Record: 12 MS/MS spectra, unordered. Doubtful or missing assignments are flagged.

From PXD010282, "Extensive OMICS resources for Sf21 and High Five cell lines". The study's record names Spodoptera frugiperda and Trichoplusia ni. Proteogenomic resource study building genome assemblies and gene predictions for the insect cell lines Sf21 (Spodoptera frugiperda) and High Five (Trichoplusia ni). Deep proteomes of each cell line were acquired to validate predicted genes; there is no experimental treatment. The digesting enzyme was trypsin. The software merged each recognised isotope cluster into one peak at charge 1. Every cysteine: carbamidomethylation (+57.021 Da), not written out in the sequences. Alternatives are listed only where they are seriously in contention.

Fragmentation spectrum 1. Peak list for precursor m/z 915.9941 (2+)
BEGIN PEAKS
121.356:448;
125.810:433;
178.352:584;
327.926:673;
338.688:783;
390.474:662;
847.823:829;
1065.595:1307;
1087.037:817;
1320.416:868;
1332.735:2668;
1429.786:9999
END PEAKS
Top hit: LGSGSPPAVQGLLEHNVR
Confidence: weak
Neutral mass: 1829.974 Da
Fragment annotation:
y13	1429.786
y12	1332.735
y9	1065.595

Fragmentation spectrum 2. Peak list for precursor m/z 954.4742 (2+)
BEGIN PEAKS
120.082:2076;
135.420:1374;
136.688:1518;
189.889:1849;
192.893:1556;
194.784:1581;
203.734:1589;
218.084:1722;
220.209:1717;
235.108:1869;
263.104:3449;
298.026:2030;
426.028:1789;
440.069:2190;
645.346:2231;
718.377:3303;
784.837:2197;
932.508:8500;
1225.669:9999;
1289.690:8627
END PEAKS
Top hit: DFIENPM[+15.9949]ITITAEEIR
Confidence: strong
PTMs: oxidation on M7
Molecular formula: C83H134N20O29S
Source protein: Pyridoxal kinase (LOC113499034, A0A7E5W3S8)
Protein positions: 282-297
Neutral mass: 1906.934 Da
Fragment annotation:
y11	1289.690
y8	932.508
b2	263.104
y6	718.377
y11++	645.346
F immonium	120.082
a2	235.108

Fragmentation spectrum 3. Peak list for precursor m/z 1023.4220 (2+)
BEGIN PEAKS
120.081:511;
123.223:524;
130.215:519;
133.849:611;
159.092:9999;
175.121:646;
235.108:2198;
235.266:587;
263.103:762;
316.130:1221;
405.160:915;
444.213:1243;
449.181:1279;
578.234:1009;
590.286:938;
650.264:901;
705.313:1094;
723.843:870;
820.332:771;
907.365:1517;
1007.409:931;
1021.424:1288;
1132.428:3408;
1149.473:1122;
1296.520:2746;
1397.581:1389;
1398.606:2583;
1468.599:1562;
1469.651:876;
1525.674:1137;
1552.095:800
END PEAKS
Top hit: DFWEATFQNSDDEQGEK
Confidence: very strong
PTMs: none
Molecular formula: C88H120N22O35
Source protein: Pseudouridylate synthase RPUSD2 (LOC113501540, A0A7E5WED4)
Protein positions: 111-127
Neutral mass: 2044.829 Da
Fragment annotation:
W immonium	159.092
y10-NH3	1132.428
y11	1296.520
a2	235.108
y13	1468.599
y8	907.365
y12	1397.581
y9	1021.424
b3	449.181
y4-NH3	444.213
internal WE	316.130
y10	1149.473
y6	705.313
b4	578.234
y5	590.286
b8-H2O	1007.409
y7	820.332
b2	263.103
F immonium	120.081

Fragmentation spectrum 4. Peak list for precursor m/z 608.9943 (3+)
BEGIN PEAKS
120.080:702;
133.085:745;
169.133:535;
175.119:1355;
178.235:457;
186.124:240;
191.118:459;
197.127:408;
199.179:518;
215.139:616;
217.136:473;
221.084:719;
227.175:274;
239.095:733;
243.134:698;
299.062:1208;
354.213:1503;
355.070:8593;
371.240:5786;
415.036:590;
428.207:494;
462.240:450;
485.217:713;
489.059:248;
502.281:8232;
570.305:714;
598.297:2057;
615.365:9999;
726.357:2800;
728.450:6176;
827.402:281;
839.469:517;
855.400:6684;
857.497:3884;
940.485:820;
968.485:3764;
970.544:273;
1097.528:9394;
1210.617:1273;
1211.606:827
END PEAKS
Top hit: AFEHLQELEIIMPVR
Confidence: very strong
PTMs: none
Molecular formula: C83H133N21O23S
Source protein: Origin recognition complex subunit 4 (LOC113504114, A0A7E5WMR3)
Protein positions: 420-434
Neutral mass: 1823.961 Da
Fragment annotation:
y5	615.365
b9	1097.528
y4	502.281
b7	855.400
y6	728.450
y3	371.240
y7	857.497
b8	968.485
b6	726.357
b5	598.297
y3-NH3	354.213
y1	175.119
b10	1210.617
a8	940.485
a5	570.305
b4	485.217
F immonium	120.080
y4-NH3++	243.134
internal PV-CO	169.133
internal II-CO	199.179
b7++	428.207
a2	191.118
internal PV	197.127
a7	827.402
internal II	227.175
y3++	186.124

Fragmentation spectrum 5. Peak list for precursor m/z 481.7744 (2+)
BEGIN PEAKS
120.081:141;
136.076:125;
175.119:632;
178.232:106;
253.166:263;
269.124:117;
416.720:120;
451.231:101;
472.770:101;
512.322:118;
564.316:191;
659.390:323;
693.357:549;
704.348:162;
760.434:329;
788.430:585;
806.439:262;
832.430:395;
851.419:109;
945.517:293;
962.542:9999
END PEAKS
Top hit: IRELFER
Confidence: very strong
PTMs: none
Molecular formula: C43H71N13O12
Neutral mass: 961.534 Da
Fragment annotation:
precursor	962.542
y1	175.119
b6	788.430
y5	693.357
y6-NH3	832.430
a6	760.434
b5	659.390
b2-NH3	253.166
y4	564.316
F immonium	120.081
y6-NH3++	416.720
b4	512.322
y3	451.231
precursor-H2O++	472.770

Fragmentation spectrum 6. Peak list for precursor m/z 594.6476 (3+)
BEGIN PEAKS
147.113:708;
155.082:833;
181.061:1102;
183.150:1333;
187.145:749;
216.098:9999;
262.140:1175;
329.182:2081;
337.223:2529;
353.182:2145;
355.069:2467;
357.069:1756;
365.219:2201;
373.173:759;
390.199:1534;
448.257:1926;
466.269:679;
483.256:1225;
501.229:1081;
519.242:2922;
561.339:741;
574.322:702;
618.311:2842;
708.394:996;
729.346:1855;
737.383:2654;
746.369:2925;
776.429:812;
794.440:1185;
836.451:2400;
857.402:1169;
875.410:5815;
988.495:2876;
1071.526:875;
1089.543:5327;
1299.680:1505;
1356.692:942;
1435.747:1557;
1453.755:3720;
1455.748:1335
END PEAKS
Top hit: SQIPGPITLEQVEQDK
Confidence: very strong
PTMs: none
Molecular formula: C77H128N20O28
Source protein: Ankyrin repeat and zinc finger domain-containing protein 1-like (LOC113501801, A0A7E5WDU0)
Protein positions: 603-618
Neutral mass: 1780.921 Da
Fragment annotation:
b2	216.098
y7	875.410
y9	1089.543
y13	1453.755
y6	746.369
y4	519.242
y8	988.495
y5	618.311
internal IPGP	365.219
b3	329.182
y6-NH3	729.346
y13-H2O	1435.747
y3	390.199
y11	1299.680
b5	483.256
b8	794.440
y2	262.140
y7-H2O	857.402
y4-H2O	501.229
y12	1356.692
y9-H2O	1071.526
internal PG	155.082
b8-H2O	776.429
y3-NH3	373.173
y1	147.113
internal PGPIT	466.269

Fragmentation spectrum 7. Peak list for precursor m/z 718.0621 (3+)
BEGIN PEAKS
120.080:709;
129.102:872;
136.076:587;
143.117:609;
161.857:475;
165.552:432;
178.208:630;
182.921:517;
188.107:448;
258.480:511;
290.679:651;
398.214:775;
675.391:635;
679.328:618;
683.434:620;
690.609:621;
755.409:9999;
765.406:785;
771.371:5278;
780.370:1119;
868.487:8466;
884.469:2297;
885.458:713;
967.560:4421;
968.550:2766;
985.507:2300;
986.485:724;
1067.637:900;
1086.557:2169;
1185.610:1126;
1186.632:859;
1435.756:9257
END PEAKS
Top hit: RIIEGADIVVTTLSSAQNHK
Confidence: strong
PTMs: none
Molecular formula: C92H158N28O31
Neutral mass: 2151.164 Da
Fragment annotation:
b7	755.409
b8	868.487
y7	771.371
b9	967.560
y9	985.507
y8	884.469
y10	1086.557
y11	1185.610
y1-H2O	129.102
y3	398.214
y17++	885.458

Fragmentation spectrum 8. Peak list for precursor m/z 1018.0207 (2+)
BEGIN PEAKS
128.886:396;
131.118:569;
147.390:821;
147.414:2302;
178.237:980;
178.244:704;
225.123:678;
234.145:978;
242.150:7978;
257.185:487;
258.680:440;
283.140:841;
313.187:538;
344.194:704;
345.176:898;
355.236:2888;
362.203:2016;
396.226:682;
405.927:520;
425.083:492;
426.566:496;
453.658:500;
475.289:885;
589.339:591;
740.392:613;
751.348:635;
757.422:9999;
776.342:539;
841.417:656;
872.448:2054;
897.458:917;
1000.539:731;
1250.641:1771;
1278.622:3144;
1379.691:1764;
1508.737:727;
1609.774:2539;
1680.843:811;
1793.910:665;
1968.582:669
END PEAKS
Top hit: LQLATEESYKDPANIQSK
Confidence: very strong
PTMs: none
Molecular formula: C88H143N23O32
Neutral mass: 2034.027 Da
Fragment annotation:
y7	757.422
b2	242.150
b11	1278.622
b3	355.236
y14	1609.774
b8	872.448
y3	362.203
y11	1250.641
y12	1379.691
y2	234.145
y16++	897.458
y3-NH3	345.176
y4	475.289
internal PAN	283.140
y9	1000.539
y13	1508.737
y3-H2O	344.194
internal PANI	396.226
b2-NH3	225.123
y16	1793.910
y7-NH3	740.392
y5	589.339
internal QLA	313.187

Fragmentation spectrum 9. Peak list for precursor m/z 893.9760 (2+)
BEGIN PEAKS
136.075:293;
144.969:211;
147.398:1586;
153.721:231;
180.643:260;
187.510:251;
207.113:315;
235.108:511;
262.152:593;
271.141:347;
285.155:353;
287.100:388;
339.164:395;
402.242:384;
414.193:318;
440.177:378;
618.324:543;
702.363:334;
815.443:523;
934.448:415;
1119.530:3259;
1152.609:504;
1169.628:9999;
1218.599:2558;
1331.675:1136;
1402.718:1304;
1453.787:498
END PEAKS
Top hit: AYVGNLPSGIIQGDINR
Confidence: strong
PTMs: none
Molecular formula: C78H127N23O25
Neutral mass: 1785.937 Da
Fragment annotation:
y11	1169.628
b6	618.324
y7	815.443
b2	235.108
y11-NH3	1152.609
y14	1453.787
y3	402.242
internal GNL	285.155
internal VGN	271.141
y6	702.363
a2	207.113
Y immonium	136.075

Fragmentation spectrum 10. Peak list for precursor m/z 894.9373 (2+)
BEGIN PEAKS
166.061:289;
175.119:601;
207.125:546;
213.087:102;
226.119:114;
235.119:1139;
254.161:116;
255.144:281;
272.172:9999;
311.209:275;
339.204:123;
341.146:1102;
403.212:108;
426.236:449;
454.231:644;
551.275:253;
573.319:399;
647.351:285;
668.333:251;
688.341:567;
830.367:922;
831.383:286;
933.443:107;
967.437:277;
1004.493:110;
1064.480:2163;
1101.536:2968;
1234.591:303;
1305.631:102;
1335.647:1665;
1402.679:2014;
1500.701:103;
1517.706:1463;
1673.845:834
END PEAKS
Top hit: DPAGLPHPAGGGDLFDPR
Confidence: very strong
PTMs: none
Molecular formula: C79H117N23O25
Source protein: Bifunctional 3'-phosphoadenosine 5'-phosphosulfate synthase isoform X1 (LOC113502400, A0A7E5WGC3)
Protein positions: 535-552
Neutral mass: 1787.860 Da
Fragment annotation:
y2	272.172
y11	1101.536
b15	1402.679
y13	1335.647
b16	1517.706
internal PH	235.119
b4	341.146
y17	1673.845
b5	454.231
y1	175.119
b7	688.341
internal PH-CO	207.125
a5	426.236
internal PAGLPH	573.319
y5	647.351
y2-NH3	255.144
y13++	668.333
internal PAGL	339.204
y2-H2O	254.161
internal PAG	226.119
internal PHPA	403.212
y9	933.443
b2	213.087

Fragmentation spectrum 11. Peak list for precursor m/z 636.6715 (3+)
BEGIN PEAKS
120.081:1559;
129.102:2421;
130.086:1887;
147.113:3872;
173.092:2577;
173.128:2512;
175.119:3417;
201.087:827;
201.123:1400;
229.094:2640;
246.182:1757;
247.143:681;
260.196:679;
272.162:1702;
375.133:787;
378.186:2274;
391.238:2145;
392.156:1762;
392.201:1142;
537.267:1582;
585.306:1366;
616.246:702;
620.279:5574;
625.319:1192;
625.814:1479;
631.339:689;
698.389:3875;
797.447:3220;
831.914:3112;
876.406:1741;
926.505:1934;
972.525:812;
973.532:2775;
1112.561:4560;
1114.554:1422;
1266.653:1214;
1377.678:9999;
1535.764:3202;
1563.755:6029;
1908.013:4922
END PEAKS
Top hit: AERDILVEADHQWVVK
Confidence: very strong
PTMs: none
Molecular formula: C85H134N24O26
Neutral mass: 1906.993 Da
Fragment annotation:
b12	1377.678
b13	1563.755
precursor	1908.013
b10	1112.561
b6	698.389
y1	147.113
b7	797.447
a13	1535.764
b14++	831.914
a2	173.092
y3++	173.128
y1-H2O	129.102
b8	926.505
y1-NH3	130.086
y2	246.182
b5	585.306
b11++	625.319
b2	201.087

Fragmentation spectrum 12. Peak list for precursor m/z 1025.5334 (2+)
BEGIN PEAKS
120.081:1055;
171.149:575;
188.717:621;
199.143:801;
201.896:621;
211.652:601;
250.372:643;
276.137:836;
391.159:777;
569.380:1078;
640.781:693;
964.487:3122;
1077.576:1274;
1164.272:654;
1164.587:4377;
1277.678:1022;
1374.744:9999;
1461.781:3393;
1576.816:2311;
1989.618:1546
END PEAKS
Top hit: VVFQDSPISISNYTNPIR
Confidence: strong
PTMs: none
Molecular formula: C92H144N24O29
Neutral mass: 2049.052 Da
Fragment annotation:
y12	1374.744
y10	1164.587
y13	1461.781
y8	964.487
y14	1576.816
y9	1077.576
F immonium	120.081
y11	1277.678
internal FQ	276.137
b2	199.143
a2	171.149